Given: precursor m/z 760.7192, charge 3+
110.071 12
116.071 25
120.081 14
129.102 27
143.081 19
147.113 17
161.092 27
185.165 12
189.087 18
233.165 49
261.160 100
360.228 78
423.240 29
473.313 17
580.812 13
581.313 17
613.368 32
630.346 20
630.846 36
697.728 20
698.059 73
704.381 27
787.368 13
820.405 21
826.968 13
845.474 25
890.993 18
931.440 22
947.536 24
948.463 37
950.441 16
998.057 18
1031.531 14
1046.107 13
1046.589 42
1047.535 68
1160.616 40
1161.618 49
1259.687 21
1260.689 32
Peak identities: 845.474 y8, 423.240 y8 2+, 1031.531 y10 +GE, 787.368 b7, 110.071 H immonium
Leading candidate: RAGAWMNYLSVGEPPHGGKPR
Est. probability: 60%
Runners-up: none of these, 40%
Observed mass: 2279.136 Da
Probably co-isolated: IFVIVQDDKDLSK (2+, m/z 760.42): 147.113 y1, 261.160 b2, 360.228 b3, 473.313 b4, 820.405 y7, 948.463 y8, 1047.535 y9, 1160.616 y10, 1259.687 y11

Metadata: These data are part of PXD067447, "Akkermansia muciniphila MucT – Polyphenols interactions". Organism of origin: Akkermansia muciniphila ATCC BAA-835. Recorded for this sample: strain: MucT (ATCC BAA-835); material: cells; medium: basal medium; treatment: vehicle control; time: 21 h. The digestion used trypsin. Instrument and fragmentation method: Orbitrap Exploris 480, HCD.